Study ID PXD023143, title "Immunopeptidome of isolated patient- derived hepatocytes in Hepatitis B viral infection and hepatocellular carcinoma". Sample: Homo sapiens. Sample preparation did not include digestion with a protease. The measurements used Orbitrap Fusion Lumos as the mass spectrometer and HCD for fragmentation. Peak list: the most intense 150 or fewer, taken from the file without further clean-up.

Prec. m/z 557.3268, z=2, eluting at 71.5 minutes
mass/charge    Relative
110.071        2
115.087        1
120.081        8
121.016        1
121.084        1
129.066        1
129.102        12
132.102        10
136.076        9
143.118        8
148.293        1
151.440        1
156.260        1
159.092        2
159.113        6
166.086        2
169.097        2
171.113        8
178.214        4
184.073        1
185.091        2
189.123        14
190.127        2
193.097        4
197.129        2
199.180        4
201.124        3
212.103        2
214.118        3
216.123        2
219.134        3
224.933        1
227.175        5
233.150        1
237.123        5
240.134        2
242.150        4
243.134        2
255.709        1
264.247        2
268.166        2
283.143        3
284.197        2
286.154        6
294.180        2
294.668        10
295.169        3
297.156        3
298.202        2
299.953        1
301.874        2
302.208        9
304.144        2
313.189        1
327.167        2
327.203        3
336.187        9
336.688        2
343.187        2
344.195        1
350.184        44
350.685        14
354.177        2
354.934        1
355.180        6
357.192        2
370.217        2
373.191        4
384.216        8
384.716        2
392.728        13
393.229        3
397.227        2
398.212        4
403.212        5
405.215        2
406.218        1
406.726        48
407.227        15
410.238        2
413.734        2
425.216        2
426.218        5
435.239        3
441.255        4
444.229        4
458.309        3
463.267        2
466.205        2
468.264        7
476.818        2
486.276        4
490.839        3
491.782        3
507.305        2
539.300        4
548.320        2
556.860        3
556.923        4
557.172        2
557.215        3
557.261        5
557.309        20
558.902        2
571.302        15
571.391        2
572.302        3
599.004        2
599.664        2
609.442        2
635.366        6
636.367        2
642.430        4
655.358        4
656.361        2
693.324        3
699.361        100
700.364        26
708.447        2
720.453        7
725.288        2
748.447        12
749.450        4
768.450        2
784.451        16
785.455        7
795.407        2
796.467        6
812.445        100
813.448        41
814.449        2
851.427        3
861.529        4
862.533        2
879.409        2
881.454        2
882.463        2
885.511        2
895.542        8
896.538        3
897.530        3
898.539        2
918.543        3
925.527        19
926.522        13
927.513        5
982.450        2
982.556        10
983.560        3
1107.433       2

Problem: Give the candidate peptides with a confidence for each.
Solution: M[+15.9949]RVPAQLLGL (prob. 0.99)

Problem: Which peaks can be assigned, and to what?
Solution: 132.102 (y1), 189.123 (y2), 302.208 (y3), 304.144 (b2), 403.212 (b3), 571.302 (b5), 286.154 (b5^2), 699.361 (b6), 350.184 (b6^2), 812.445 (b7), 406.726 (b7^2), 925.527 (b8), 463.267 (b8^2), 982.556 (b9), 491.782 (b9^2), 171.113 (y2-H2O), 284.197 (y3-H2O), 507.305 (b5-CH4SO), 635.366 (b6-CH4SO), 748.447 (b7-CH4SO), 398.212 (b7-NH3^2), 861.529 (b8-CH4SO), 784.451 (a7), 897.530 (a8), 548.320 (precursor-H2O^2), 169.097 (int(PA)), 197.129 (int(VP)), 199.180 (int(LL-CO)), 227.175 (int(LL)), 242.150 (int(QL)), 268.166 (int(VPA)), 297.156 (int(PAQ)), 313.189 (int(AQL)), 410.238 (int(PAQL)), 190.127 (y2 M+1), 350.685 (b6^2 M+1), 407.227 (b7^2 M+1), 572.302 (b5 M+1), 636.367 (b6-CH4SO M+1), 700.364 (b6 M+1), 749.450 (b7-CH4SO M+1), 785.455 (a7 M+1), 813.448 (b7 M+1), 814.449 (b7 M+2), 862.533 (b8-CH4SO M+1), 898.539 (a8 M+1), 983.560 (b9 M+1)